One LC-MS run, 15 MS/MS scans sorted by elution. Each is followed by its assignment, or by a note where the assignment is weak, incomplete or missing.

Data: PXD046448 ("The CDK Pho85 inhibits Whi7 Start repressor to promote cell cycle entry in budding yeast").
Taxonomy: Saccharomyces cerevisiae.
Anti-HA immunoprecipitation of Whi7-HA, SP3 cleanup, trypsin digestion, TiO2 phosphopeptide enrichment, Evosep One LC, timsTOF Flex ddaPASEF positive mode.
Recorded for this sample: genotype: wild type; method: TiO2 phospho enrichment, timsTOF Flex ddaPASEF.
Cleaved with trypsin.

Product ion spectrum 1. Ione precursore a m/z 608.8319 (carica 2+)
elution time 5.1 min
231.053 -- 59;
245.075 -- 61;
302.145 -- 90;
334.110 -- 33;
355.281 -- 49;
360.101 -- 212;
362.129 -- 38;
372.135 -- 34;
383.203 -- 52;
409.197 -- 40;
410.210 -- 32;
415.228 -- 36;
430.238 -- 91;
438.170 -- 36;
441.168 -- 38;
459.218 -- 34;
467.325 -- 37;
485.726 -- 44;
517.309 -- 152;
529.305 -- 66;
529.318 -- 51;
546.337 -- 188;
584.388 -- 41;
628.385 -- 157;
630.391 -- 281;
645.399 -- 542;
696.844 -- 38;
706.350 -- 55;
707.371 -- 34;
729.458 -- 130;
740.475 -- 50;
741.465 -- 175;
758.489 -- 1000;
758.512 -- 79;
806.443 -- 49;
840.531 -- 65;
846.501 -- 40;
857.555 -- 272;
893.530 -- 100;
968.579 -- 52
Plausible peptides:
- DDEVLVVRGSK	90%
Annotation:
758.49 y7
645.40 y6
857.56 y8
360.10 b3
546.34 y5
741.47 y7-NH3
628.39 y6-NH3
430.24 y4-NH3
529.31 y5-NH3
840.53 y8-NH3
245.08 DE internal
968.58 y9-H2O
740.48 y7-H2O
441.17 b4-H2O

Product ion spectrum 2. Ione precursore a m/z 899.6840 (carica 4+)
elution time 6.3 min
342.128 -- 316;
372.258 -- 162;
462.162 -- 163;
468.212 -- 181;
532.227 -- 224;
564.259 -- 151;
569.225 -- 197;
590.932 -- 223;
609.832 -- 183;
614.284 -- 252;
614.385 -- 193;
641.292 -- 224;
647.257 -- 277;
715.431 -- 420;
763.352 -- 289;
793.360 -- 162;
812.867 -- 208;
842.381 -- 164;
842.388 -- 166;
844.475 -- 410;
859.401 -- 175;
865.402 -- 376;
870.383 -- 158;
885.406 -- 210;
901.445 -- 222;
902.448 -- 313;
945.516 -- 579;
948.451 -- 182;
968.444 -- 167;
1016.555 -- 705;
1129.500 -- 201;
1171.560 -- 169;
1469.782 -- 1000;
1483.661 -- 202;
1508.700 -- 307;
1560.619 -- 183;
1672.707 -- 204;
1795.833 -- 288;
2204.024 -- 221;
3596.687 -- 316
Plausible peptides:
- ETEPENNNTSKINDTGSATTATTTTATETEIKPK	60%
Annotation:
1016.56 y9
945.52 y8
715.43 y6
844.48 y7
342.13 b3-H2O
569.23 PENNN internal
614.39 y5
609.83 y11++
372.26 y3

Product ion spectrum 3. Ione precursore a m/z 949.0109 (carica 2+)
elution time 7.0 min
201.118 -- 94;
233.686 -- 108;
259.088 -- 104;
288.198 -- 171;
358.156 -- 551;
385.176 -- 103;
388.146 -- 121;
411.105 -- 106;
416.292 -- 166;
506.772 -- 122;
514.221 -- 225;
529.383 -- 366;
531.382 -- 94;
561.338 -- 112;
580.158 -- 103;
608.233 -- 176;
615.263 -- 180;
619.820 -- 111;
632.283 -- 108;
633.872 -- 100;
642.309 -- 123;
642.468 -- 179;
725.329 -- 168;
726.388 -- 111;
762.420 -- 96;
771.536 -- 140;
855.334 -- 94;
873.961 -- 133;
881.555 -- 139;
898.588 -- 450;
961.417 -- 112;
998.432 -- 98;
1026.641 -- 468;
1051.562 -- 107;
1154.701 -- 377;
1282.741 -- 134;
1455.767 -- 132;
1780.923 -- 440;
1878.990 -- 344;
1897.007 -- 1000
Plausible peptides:
- VEEQEQQQQQIIKIR	99%
Annotation:
1897.01 prec
358.16 b3
1026.64 y8
898.59 y7
1780.92 y14-NH3
1154.70 y9
529.38 y4
615.26 b5
642.47 y5
288.20 y2
416.29 y3
881.56 y7-NH3
1282.74 y10

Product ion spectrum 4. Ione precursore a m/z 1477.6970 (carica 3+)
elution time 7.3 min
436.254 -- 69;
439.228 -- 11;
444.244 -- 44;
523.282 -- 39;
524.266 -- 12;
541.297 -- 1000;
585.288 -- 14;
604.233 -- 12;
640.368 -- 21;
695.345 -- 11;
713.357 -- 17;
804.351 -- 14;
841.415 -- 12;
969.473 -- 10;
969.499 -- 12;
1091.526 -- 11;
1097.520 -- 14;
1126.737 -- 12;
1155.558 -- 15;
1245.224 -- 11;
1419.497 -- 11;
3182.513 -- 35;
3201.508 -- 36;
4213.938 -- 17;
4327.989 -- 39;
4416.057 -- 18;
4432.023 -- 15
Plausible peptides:
- AATAAAQQQQQQQQQQQQQQQQHQTQSISNDM[+15.9949]QVPPQIS	90%
Annotation:
541.30 y5
436.25 PPQI internal
444.24 y4
523.28 y5-H2O
3182.51 b28-H2O
640.37 y6
713.36 b8
1155.56 y20++
1097.52 b11
585.29 b7
524.27 y5-NH3
841.42 b9
1091.53 y19++
695.35 b8-H2O
439.23 b6-H2O
969.47 b10

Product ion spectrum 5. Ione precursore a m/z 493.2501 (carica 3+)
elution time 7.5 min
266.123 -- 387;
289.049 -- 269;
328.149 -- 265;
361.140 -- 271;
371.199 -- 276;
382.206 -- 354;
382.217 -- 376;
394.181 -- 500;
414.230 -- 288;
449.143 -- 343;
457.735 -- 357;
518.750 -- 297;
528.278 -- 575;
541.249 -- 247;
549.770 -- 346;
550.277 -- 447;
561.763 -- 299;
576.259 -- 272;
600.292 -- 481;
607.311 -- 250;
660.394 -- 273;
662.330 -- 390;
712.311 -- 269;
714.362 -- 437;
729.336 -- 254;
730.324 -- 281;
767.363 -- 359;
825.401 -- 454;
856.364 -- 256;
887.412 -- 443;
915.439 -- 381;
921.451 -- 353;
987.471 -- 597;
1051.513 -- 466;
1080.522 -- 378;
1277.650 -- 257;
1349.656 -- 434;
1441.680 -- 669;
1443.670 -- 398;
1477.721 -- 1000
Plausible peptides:
- HQAGKNQWFFSK	90%
Annotation:
528.28 y4
394.18 b4
825.40 y6-NH3
714.36 y5
662.33 y11-NH3++
266.12 b2
1080.52 b9-NH3
576.26 NQWF internal

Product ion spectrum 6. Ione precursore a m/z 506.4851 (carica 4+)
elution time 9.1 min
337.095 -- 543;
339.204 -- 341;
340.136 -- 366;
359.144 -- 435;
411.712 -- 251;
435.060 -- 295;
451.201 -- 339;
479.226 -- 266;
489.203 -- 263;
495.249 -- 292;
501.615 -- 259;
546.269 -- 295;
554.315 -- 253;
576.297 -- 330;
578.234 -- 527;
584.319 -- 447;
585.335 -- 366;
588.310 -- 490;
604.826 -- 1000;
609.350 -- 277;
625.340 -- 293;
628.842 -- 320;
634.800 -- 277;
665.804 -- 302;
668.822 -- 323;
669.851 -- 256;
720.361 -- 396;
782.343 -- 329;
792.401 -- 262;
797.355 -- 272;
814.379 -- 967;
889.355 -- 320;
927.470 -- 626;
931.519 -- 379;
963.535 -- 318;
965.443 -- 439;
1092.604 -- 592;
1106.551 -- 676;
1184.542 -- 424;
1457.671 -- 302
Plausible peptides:
- HGYIGEFEYIDDHRSGK	60%
Annotation:
814.38 y7
927.47 y8
584.32 y5
340.14 b3-H2O
797.36 y7-NH3

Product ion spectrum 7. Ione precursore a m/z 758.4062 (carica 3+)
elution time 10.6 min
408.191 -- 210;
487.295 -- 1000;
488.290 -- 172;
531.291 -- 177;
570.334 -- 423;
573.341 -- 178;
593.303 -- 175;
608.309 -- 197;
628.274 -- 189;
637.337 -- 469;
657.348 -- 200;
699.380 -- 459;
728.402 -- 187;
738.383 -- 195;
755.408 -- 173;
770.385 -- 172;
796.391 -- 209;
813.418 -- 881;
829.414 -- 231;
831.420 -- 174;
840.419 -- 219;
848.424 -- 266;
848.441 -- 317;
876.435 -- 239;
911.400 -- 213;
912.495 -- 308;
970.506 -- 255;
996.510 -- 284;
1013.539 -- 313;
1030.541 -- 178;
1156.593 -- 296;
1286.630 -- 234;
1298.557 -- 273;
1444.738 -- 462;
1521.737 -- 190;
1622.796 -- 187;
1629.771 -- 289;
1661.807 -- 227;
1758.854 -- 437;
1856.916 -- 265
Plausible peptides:
- EDRNKIHQYLFQEGVVVAK	60%
Annotation:
1444.74 b11
1758.85 b14
970.51 b16-NH3++
876.44 b7-NH3
738.38 b6-H2O

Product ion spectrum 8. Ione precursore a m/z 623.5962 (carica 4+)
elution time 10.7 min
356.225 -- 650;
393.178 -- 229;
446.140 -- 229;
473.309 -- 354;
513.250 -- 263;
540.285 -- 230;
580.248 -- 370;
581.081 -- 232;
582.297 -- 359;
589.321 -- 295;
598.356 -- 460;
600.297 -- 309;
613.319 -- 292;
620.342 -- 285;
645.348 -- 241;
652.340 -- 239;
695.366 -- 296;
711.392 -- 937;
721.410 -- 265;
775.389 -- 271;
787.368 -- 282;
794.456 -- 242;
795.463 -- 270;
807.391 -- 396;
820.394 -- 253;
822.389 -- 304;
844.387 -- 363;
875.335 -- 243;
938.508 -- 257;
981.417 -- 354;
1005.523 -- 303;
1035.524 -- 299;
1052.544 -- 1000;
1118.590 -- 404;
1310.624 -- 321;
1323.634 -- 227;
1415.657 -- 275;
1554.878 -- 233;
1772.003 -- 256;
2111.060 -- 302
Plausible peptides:
- VKQLENVSSNIVKNAEQHNLVK	60%
Annotation:
1052.54 y9
356.23 b3
598.36 b5
473.31 y4
1035.52 y9-NH3
695.37 b6-NH3
721.41 y6-NH3
938.51 y8
794.46 b7-NH3

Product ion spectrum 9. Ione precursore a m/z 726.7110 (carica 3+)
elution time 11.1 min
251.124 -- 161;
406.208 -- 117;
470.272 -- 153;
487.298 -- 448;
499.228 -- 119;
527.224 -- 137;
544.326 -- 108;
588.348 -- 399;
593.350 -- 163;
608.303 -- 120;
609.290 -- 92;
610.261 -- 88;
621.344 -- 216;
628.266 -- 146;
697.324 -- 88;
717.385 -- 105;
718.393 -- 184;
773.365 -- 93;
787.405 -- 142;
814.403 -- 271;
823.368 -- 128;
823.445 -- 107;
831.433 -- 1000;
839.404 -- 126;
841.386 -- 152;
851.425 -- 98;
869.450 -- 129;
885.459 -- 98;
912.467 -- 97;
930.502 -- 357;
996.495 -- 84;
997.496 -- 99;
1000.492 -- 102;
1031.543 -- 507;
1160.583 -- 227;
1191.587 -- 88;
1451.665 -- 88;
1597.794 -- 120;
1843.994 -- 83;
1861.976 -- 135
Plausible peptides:
- MFLKTPNWETVNETPKSR	99%
Annotation:
831.43 y7
1031.54 y9
487.30 y4
588.35 y5
930.50 y8
814.40 y7-NH3
1160.58 y10
621.34 b5
718.39 b6
593.35 a5
251.12 a2
470.27 y4-NH3
527.22 PNWE internal
499.23 TPNW internal
717.39 y6
1000.49 b8-H2O
885.46 y15-NH3++

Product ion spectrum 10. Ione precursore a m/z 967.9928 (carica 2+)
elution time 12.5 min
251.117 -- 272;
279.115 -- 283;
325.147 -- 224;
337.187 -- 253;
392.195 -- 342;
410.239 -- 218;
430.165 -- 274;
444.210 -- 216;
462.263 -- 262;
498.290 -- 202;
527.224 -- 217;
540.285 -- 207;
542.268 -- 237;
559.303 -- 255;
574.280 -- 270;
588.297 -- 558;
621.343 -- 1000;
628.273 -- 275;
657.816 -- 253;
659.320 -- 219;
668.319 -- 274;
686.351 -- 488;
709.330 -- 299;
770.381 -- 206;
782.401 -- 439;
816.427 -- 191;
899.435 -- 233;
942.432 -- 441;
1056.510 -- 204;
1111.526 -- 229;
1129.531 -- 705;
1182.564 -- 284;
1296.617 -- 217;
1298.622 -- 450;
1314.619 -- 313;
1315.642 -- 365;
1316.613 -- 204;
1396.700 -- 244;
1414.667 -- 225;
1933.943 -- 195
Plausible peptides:
- MFLKTPNWETVNETPK	90%
Annotation:
621.34 b5
1129.53 b9-H2O
588.30 y5
392.20 b3
1314.62 y11
279.12 b2
628.27 PNWET internal
251.12 a2
574.28 b9++
657.82 y11++
899.44 y8-H2O
1296.62 y11-H2O
527.22 PNWE internal

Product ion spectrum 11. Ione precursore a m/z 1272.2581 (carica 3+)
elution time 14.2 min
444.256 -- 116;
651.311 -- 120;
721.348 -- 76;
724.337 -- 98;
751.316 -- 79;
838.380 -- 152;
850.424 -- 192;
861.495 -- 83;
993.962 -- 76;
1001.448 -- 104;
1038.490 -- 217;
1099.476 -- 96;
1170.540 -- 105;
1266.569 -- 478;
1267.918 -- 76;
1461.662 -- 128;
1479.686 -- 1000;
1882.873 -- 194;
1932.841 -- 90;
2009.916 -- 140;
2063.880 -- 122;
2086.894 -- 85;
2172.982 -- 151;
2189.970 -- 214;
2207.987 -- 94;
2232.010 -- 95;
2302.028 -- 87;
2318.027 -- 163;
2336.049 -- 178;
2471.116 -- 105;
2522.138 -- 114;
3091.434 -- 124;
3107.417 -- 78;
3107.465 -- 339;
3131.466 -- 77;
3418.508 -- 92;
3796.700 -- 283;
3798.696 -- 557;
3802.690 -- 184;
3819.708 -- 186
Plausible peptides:
- GNYKNFNYNNNLQGYQAGFQPQSQGMSLNDFQK	60%
Annotation:
1479.69 y13
1266.57 prec-NH3+++
2189.97 b19-H2O
1882.87 y17
2336.05 b20
2318.03 b20-H2O
838.38 b7
1461.66 y13-H2O
3091.43 y27
651.31 y5
1001.45 b8
724.34 b6
2207.99 b19
1932.84 b16

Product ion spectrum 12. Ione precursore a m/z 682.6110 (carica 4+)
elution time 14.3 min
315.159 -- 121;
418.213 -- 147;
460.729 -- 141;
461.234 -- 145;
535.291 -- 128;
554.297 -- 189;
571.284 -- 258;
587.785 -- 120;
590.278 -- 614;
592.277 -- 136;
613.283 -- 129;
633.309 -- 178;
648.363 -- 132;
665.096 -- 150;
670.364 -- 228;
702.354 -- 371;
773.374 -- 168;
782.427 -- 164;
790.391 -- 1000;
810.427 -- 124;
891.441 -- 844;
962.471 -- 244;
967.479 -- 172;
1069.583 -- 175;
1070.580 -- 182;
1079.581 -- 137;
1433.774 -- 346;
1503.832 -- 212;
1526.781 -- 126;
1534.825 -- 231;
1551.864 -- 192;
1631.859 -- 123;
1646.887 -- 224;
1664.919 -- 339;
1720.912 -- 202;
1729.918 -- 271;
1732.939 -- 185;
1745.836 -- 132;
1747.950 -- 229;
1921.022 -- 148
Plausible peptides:
- QKLNSPNSNINKLVNTATSIEENAK	90%
Annotation:
790.39 y7
891.44 y8
590.28 y5
1433.77 b13-H2O
1664.92 b15
962.47 y9
1747.95 b16-H2O
1646.89 b15-H2O
554.30 b5-NH3
1069.58 b20++
773.37 y7-NH3
782.43 b7
1921.02 b18-NH3
461.23 y4
1631.86 y15

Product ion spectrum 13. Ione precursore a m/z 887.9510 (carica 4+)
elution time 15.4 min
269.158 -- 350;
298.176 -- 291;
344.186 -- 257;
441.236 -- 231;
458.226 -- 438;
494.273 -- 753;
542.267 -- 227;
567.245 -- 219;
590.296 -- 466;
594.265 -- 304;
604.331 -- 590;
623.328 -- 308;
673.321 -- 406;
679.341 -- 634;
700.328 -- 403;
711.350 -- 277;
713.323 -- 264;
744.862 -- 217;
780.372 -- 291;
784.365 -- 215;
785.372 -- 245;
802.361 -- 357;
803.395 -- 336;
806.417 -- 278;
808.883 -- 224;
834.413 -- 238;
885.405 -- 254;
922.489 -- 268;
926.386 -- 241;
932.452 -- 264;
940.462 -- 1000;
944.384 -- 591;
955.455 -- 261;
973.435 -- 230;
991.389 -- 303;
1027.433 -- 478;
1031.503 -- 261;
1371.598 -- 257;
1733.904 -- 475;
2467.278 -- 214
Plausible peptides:
- DAEKQQDETAATTITVIKPTLETMETVKEEAK	60%
Annotation:
944.38 b8
604.33 y5
1027.43 b9-H2O
1733.90 y15
458.23 y4-H2O
673.32 PTLETM internal
700.33 b6
802.36 b15++
803.40 y14++
594.27 b11++
1371.60 b13-H2O
926.39 b8-H2O
441.24 PTLE internal
2467.28 b23-H2O

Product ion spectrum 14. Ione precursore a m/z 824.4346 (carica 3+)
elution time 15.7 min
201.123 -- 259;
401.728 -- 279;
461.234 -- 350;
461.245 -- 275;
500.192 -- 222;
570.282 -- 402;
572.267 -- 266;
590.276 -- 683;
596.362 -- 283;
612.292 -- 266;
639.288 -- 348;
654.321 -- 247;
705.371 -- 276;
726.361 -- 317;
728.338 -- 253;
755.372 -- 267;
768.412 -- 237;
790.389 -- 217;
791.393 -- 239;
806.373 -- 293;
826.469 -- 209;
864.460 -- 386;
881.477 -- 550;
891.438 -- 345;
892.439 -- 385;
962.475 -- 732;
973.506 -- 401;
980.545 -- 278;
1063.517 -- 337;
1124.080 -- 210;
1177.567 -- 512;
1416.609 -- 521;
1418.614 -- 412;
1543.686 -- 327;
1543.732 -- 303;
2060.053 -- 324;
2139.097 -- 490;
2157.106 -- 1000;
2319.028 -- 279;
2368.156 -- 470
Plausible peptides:
- LNSPNSNINKLVNTATSIEENAK	90%
Annotation:
2157.11 y20
962.48 y9
590.28 y5
1177.57 y11
2139.10 y20-H2O
973.51 y18++
864.46 y16-NH3++
892.44 y8 13C
461.23 y4
891.44 y8
1063.52 y10
2060.05 y19
572.27 y5-H2O
201.12 y2-NH3
790.39 y7

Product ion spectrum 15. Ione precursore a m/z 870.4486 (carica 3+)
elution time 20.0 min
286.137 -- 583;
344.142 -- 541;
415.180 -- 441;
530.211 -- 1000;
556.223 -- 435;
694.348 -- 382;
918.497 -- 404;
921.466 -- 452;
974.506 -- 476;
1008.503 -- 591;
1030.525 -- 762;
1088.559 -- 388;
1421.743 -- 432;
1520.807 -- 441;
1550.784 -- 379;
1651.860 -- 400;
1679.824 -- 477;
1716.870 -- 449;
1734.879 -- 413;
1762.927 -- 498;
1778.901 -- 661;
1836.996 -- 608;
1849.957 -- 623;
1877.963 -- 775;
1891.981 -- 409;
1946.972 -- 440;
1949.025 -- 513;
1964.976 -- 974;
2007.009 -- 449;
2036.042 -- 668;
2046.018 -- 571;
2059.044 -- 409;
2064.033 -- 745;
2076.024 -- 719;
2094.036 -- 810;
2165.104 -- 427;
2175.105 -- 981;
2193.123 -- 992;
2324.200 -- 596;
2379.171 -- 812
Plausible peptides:
- DAVEDLESVGKGAVHDVKDVLDSVL	90%
Annotation:
530.21 b5
1964.98 b19
2379.17 b23
2064.03 b20
2036.04 a20
1849.96 b18
2324.20 y22
286.14 b3
2046.02 b20-H2O
1949.03 y19-H2O
415.18 b4
1946.97 b19-H2O